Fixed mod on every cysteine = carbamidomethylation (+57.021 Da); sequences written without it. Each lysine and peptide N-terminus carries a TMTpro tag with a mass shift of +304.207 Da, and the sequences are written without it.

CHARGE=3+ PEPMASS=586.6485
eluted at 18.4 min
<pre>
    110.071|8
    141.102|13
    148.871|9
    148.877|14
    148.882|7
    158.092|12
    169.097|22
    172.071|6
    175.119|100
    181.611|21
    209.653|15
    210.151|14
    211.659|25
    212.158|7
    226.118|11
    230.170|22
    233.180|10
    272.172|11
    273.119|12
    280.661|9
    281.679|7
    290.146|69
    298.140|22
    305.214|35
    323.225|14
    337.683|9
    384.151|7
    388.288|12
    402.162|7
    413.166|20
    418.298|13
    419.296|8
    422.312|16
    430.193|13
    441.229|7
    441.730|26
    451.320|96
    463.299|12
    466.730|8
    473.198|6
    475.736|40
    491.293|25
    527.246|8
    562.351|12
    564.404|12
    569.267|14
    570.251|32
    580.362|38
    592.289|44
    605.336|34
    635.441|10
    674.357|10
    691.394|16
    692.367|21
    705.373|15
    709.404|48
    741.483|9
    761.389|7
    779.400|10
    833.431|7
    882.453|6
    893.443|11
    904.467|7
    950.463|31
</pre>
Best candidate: WNSSNGVEEK
How sure: 99%
Lower-ranked matches: none
Mods: only the fixed ones | Elemental formula: C64[13C]14H122N16[15N]4O25 | Calculated monoisotopic mass: 1756.9241 Da | Mass error: -0.2 ppm | Explained intensity: 34% | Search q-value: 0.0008 | Protein: Telomeric repeat-binding factor 2 (TERF2, Q15554) | Position in protein: 453-462 | Measured neutral mass: 1756.924 Da | Residues the ladder does not order: none
Fragment ions:
<pre>
    110.071|8 (unassigned)
    141.102|13 (unassigned)
    148.871|9 (unassigned)
    148.877|14 (unassigned)
    148.882|7 (unassigned)
    158.092|12 (unassigned)
    169.097|22 (unassigned)
    172.071|6 (unassigned)
    175.119|100 (unassigned)
    181.611|21 (unassigned)
    209.653|15 (unassigned)
    210.151|14 (unassigned)
    211.659|25 (unassigned)
    212.158|7 (unassigned)
    226.118|11 (unassigned)
    230.170|22 (unassigned)
    233.180|10 (unassigned)
    272.172|11 (unassigned)
    273.119|12 (unassigned)
    280.661|9 (unassigned)
    281.679|7 (y2-H2O²⁺)
    290.146|69 (unassigned)
    298.140|22 (unassigned)
    305.214|35 (tag ion)
    323.225|14 (unassigned)
    337.683|9 (unassigned)
    384.151|7 (unassigned)
    388.288|12 (unassigned)
    402.162|7 (unassigned)
    413.166|20 (unassigned)
    418.298|13 (unassigned)
    419.296|8 (unassigned)
    422.312|16 (unassigned)
    430.193|13 (unassigned)
    441.229|7 (unassigned)
    441.730|26 (unassigned)
    451.320|96 (y1)
    463.299|12 (a1)
    466.730|8 (unassigned)
    473.198|6 (unassigned)
    475.736|40 (unassigned)
    491.293|25 (b1)
    527.246|8 (unassigned)
    562.351|12 (y2-H2O)
    564.404|12 (unassigned)
    569.267|14 (unassigned)
    570.251|32 (unassigned)
    580.362|38 (y2)
    592.289|44 (unassigned)
    605.336|34 (b2)
    635.441|10 (unassigned)
    674.357|10 (b3-H2O)
    691.394|16 (y3-H2O)
    692.367|21 (b3)
    705.373|15 (unassigned)
    709.404|48 (y3)
    741.483|9 (unassigned)
    761.389|7 (b4-H2O)
    779.400|10 (b4)
    833.431|7 (unassigned)
    882.453|6 (unassigned)
    893.443|11 (b5)
    904.467|7 (unassigned)
    950.463|31 (b6)
</pre>

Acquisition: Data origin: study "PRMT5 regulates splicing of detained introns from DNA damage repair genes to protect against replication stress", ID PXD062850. Biological source: Homo sapiens. Sample conditions: material: Merkel cell carcinoma cells. Enzyme: trypsin. Acquired on Orbitrap Eclipse with HCD.